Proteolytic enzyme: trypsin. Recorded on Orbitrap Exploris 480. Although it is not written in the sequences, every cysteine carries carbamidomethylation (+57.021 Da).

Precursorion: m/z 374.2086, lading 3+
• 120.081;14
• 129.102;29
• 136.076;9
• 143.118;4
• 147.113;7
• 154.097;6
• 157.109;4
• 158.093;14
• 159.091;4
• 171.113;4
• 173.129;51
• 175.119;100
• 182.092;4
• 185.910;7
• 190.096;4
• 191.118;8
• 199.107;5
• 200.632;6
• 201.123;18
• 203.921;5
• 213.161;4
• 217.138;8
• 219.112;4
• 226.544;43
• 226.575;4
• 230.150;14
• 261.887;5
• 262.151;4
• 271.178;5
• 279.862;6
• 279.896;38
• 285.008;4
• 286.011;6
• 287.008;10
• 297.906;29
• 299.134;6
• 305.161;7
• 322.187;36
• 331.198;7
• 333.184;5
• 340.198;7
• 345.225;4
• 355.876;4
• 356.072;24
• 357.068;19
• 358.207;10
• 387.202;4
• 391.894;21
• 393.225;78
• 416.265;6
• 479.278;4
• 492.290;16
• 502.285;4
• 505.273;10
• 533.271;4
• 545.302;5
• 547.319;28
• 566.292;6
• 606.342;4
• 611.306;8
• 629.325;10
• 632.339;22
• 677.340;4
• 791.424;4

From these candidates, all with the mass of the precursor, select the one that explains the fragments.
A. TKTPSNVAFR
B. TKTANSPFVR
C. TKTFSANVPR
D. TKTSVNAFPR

A

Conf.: 99%
Ion assignments: {"175.119": "y1", "322.187": "y2", "393.225": "y3", "492.290": "y4", "606.342": "y5", "230.150": "b2", "331.198": "b3", "629.325": "b6", "157.109": "y1-H2O", "158.093": "y1-NH3", "305.161": "y2-NH3", "387.202": "y7-NH3 2+", "299.134": "internal PSN", "120.081": "imm(F)"}